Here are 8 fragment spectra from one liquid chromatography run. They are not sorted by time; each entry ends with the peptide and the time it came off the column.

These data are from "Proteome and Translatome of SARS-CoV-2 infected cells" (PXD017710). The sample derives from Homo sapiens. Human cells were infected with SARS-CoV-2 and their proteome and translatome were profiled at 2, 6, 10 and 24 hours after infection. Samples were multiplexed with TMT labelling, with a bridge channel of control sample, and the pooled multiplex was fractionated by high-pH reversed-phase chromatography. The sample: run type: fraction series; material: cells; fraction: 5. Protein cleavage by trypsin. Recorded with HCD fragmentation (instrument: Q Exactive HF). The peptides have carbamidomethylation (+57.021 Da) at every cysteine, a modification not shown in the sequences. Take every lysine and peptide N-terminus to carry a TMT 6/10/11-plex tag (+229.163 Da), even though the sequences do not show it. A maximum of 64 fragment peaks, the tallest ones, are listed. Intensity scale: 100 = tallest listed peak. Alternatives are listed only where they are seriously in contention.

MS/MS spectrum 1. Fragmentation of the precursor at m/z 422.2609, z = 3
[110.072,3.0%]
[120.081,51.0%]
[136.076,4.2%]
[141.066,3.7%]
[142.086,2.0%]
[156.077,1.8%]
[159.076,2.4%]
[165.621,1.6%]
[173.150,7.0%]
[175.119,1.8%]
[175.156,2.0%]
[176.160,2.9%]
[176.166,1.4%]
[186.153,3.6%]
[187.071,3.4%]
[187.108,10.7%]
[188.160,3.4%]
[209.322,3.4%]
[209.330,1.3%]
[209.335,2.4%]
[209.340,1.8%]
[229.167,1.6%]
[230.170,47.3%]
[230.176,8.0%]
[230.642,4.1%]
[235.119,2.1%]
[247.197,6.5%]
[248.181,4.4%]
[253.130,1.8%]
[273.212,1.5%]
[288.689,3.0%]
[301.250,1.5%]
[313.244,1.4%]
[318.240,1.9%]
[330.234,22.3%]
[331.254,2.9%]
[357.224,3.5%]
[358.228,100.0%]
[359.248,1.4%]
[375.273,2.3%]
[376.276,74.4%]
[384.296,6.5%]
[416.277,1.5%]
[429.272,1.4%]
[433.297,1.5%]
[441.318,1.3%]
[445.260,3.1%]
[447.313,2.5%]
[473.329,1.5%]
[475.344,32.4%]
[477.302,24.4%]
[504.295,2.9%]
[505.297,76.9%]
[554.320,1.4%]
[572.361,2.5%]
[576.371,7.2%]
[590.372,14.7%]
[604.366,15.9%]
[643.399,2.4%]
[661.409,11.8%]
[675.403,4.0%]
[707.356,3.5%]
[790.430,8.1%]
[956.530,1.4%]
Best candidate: QFVADVK
Reliability: 0.99
Fragment ions:
120.081	imm. F
159.076	internal-AD-28
187.071	internal-AD
230.170	cleaved tag
330.234	a1
358.228	b1
359.248	y1-17
376.276	y1
475.344	y2
477.302	a2
505.297	b2
572.361	y3-18
576.371	a3
590.372	y3
604.366	b3
643.399	y4-18
661.409	y4
675.403	b4
790.430	b5
Elution time: 56.7 minutes

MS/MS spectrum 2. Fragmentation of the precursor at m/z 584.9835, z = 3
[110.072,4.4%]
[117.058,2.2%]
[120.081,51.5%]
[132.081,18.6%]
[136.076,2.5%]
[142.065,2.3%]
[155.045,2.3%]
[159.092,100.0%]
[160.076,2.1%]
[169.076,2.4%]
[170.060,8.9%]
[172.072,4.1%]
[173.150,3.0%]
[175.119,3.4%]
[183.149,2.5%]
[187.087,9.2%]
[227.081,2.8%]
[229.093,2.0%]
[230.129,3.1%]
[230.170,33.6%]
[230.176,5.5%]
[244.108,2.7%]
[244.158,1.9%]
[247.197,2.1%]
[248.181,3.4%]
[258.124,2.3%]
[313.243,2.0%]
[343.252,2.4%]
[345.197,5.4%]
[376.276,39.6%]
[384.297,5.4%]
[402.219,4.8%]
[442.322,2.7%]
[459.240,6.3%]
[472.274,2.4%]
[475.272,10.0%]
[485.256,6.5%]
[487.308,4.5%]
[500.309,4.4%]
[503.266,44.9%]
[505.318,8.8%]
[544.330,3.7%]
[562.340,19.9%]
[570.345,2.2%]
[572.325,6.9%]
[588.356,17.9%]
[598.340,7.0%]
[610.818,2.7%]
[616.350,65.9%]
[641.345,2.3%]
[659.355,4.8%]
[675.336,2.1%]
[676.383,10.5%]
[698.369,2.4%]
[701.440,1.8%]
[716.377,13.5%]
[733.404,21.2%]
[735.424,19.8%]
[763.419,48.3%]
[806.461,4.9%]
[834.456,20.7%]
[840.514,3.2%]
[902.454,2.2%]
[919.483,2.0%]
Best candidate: DGTLFAWGNGEK
Reliability: 0.99
Fragment ions:
120.081	imm. F
159.092	imm. W
172.072	internal-GN
229.093	internal-GNG
230.129	internal-AW-28
230.170	cleaved tag
244.108	internal-WG
244.158	y2-18^2+
258.124	internal-AW
345.197	b1
376.276	y1
402.219	b2
475.272	a3
485.256	b3-18
487.308	y2-18
503.266	b3
505.318	y2
544.330	y3-18
562.340	y3
588.356	a4
598.340	b4-18
616.350	b4
659.355	y4-17
676.383	y4
716.377	y5-17
733.404	y5
735.424	a5
763.419	b5
806.461	a6
834.456	b6
902.454	y6-17
919.483	y6
Elution time: 92.2 minutes

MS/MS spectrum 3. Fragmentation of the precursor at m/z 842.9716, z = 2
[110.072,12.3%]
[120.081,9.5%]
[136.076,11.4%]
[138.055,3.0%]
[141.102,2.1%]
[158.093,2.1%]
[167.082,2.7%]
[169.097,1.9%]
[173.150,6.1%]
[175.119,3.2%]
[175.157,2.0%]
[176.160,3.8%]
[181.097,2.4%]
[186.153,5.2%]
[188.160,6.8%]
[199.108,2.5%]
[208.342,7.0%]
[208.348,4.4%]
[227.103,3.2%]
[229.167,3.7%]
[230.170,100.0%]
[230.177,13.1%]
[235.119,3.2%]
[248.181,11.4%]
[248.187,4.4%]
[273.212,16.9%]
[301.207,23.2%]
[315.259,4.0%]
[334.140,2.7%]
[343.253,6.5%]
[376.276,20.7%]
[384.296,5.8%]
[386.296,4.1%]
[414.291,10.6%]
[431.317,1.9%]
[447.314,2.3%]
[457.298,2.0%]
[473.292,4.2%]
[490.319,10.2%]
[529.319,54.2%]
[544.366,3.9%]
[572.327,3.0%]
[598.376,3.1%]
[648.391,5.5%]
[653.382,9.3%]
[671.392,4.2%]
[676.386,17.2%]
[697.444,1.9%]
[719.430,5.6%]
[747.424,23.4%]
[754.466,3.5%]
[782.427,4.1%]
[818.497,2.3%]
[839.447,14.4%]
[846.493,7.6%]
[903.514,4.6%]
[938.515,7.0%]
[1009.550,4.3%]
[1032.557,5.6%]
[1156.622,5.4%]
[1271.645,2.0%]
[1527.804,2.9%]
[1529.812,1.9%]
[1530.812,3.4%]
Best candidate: ALDFAVGEYNK
Reliability: 0.99
Fragment ions:
120.081	imm. F
136.076	imm. Y
230.170	cleaved tag
273.212	a1
301.207	b1
334.140	internal-DFA
376.276	y1
386.296	a2
414.291	b2
473.292	y2-17
490.319	y2
529.319	b3
648.391	a4
653.382	y3
676.386	b4
719.430	a5
747.424	b5
782.427	y4
818.497	a6
839.447	y5
846.493	b6
903.514	b7
938.515	y6
1009.550	y7
1032.557	b8
1156.622	y8
1271.645	y9
Elution time: 90.3 minutes

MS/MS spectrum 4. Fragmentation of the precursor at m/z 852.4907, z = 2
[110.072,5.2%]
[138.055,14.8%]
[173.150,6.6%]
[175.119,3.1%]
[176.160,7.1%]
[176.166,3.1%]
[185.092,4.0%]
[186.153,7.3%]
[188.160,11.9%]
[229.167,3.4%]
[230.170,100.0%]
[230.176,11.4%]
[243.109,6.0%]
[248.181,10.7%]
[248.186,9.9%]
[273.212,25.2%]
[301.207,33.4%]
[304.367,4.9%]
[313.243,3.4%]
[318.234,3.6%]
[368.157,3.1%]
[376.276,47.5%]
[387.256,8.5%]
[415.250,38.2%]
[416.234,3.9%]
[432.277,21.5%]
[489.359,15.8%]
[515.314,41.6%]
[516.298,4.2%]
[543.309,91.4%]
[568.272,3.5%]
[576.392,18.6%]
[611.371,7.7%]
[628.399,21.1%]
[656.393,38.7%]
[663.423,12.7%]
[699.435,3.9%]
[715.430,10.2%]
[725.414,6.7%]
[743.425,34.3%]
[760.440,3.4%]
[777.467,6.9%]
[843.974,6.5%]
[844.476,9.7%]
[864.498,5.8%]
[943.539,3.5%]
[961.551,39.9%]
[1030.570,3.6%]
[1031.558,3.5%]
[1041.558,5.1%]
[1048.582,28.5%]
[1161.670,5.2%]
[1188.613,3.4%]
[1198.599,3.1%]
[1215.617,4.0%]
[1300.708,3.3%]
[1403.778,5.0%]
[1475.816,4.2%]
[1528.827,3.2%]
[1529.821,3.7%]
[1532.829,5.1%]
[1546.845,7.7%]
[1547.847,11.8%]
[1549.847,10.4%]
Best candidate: ANQISPSNSSLK
Reliability: 0.99
Fragment ions:
185.092	internal-SP
230.170	cleaved tag
243.109	internal-NQ
273.212	a1
301.207	b1
376.276	y1
387.256	a2
415.250	b2
489.359	y2
515.314	a3
543.309	b3
576.392	y3
628.399	a4
656.393	b4
663.423	y4
715.430	a5
725.414	b5-18
743.425	b5
760.440	y5-17
777.467	y5
843.974	precursor-17^2+
844.476	precursor-17^2+ isotope
864.498	y6
943.539	y7-18
961.551	y7
1030.570	y8-18
1031.558	y8-17
1041.558	b8
1048.582	y8
1161.670	y9
1198.599	b10-17
1215.617	b10
1403.778	y11
Elution time: 41.3 minutes

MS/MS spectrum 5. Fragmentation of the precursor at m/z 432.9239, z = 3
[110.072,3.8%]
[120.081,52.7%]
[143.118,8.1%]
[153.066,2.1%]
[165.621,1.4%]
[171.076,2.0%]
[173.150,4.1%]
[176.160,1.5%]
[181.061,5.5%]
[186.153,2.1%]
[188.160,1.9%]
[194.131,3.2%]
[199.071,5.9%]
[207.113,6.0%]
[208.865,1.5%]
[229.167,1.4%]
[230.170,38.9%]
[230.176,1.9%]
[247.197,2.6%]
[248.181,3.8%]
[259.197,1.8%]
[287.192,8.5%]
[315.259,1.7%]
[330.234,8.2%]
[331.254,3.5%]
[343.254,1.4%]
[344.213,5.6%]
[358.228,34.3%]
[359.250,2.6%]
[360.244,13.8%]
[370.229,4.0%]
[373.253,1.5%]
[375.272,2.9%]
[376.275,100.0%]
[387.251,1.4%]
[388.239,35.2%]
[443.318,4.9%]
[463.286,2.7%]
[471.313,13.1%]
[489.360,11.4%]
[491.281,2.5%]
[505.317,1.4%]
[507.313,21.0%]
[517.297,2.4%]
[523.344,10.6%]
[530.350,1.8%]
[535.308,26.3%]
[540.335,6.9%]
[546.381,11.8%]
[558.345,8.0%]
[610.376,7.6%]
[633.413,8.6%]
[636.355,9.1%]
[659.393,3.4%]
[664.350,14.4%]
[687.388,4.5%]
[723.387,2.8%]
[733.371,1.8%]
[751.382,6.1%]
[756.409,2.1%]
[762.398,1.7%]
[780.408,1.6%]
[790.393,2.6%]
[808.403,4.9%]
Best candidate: GTFESGLK
Reliability: 0.99
Fragment ions:
120.081	imm. F
230.170	cleaved tag
259.197	a1
287.192	b1
359.250	y1-17
360.244	a2
370.229	b2-18
376.275	y1
388.239	b2
489.360	y2
507.313	a3
517.297	b3-18
535.308	b3
546.381	y3
633.413	y4
636.355	a4
664.350	b4
723.387	a5
733.371	b5-18
751.382	b5
780.408	a6
790.393	b6-18
808.403	b6
Elution time: 50.1 minutes

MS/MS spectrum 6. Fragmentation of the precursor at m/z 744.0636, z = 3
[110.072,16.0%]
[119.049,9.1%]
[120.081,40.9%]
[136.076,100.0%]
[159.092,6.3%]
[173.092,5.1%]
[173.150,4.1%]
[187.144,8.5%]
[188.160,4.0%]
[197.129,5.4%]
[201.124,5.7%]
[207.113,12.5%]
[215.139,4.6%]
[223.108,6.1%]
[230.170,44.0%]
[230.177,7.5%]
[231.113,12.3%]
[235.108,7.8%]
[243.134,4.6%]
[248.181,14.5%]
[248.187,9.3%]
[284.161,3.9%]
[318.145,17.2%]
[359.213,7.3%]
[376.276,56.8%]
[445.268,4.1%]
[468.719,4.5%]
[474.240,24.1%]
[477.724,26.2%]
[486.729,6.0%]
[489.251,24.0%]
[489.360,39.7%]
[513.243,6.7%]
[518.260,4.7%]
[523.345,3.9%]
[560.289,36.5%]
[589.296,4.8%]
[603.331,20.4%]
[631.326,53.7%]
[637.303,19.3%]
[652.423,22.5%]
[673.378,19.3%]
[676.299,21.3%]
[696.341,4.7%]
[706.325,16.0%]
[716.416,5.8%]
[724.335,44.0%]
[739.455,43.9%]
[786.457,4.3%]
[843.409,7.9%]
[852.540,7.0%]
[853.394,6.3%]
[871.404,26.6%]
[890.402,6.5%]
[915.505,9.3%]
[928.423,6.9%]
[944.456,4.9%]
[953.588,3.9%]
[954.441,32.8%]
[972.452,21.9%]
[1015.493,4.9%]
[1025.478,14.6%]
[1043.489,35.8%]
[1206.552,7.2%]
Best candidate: EDYSFTAYATISYLK
Reliability: 0.99
Fragment ions:
120.081	imm. F
136.076	imm. Y
173.092	internal-TA
187.144	internal-TI-28
197.129	internal-TI-18
201.124	internal-IS
207.113	internal-SF-28
215.139	internal-TI
230.170	cleaved tag
235.108	internal-SF
359.213	b1
376.276	y1
474.240	b2
489.360	y2
637.303	b3
652.423	y3
696.341	a4
706.325	b4-18
724.335	b4
739.455	y4
843.409	a5
852.540	y5
853.394	b5-18
871.404	b5
944.456	a6
953.588	y6
954.441	b6-18
972.452	b6
1015.493	a7
1025.478	b7-18
1043.489	b7
1206.552	b8
Elution time: 125.2 minutes

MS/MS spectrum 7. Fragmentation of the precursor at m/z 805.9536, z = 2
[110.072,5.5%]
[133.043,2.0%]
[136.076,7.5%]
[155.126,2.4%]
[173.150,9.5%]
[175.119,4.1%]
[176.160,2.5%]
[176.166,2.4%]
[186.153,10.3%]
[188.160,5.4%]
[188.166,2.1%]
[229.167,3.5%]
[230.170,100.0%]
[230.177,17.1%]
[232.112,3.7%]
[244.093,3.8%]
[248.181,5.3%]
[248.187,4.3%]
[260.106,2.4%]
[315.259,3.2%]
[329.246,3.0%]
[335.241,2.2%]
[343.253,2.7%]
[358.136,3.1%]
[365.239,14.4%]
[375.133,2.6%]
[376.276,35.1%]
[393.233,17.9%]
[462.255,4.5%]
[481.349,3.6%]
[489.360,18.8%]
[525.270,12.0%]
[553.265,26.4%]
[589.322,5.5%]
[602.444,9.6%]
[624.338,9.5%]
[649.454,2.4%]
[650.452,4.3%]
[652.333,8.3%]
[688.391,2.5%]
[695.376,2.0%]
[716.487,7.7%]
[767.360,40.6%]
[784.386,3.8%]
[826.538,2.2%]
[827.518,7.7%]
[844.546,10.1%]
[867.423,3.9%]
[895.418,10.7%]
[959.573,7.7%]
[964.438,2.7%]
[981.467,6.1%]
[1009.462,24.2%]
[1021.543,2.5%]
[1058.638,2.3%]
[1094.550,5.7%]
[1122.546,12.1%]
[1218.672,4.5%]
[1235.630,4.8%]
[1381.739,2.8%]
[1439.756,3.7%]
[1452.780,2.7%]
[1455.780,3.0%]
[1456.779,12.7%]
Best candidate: YCVDQNLLK
Reliability: 0.99
Fragment ions:
133.043	imm. C(cam)
136.076	imm. Y
230.170	cleaved tag
232.112	internal-CV-28
244.093	internal-DQ
260.106	internal-CV
358.136	internal-DQN
365.239	a1
375.133	internal-CVD
376.276	y1
393.233	b1
489.360	y2
525.270	a2
553.265	b2
602.444	y3
624.338	a3
652.333	b3
716.487	y4
767.360	b4
827.518	y5-17
844.546	y5
867.423	a5
895.418	b5
959.573	y6
981.467	a6
1009.462	b6
1058.638	y7
1094.550	a7
1122.546	b7
1218.672	y8
1235.630	b8
Elution time: 74.4 minutes

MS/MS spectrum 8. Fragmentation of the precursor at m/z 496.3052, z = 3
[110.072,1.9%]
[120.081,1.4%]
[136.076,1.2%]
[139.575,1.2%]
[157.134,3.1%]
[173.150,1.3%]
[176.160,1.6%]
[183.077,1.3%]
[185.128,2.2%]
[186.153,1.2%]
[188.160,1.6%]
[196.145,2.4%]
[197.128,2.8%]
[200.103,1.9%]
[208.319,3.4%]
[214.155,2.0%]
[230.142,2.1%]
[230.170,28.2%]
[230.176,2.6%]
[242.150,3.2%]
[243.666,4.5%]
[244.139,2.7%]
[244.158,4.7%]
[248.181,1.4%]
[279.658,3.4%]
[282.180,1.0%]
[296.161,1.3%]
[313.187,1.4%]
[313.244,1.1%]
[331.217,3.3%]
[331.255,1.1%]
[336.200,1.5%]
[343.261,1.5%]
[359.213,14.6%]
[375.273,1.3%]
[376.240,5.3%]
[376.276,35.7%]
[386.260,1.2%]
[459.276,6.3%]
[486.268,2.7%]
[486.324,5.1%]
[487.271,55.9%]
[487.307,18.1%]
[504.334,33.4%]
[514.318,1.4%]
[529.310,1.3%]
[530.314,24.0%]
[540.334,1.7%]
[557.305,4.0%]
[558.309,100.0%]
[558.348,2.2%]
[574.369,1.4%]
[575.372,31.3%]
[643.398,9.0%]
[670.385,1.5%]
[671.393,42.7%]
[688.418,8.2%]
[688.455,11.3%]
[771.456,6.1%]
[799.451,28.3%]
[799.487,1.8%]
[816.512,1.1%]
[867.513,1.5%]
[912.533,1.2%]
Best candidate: EQALQLAQK
Reliability: 0.99
Fragment ions:
157.134	internal-AL-28
185.128	internal-AL
200.103	internal-QA
214.155	internal-LQ-28
230.170	cleaved tag
242.150	internal-LQ
244.158	y2-17^2+
313.187	internal-QAL
331.217	a1
359.213	b1
376.276	y1
459.276	a2
486.324	y2-18
487.271	b2
487.307	y2-17
504.334	y2
530.314	a3
558.309	b3
558.348	y3-17
575.372	y3
643.398	a4
671.393	b4
688.455	y4
771.456	a5
799.451	b5
799.487	y5-17
816.512	y5
912.533	b6
Elution time: 56.4 minutes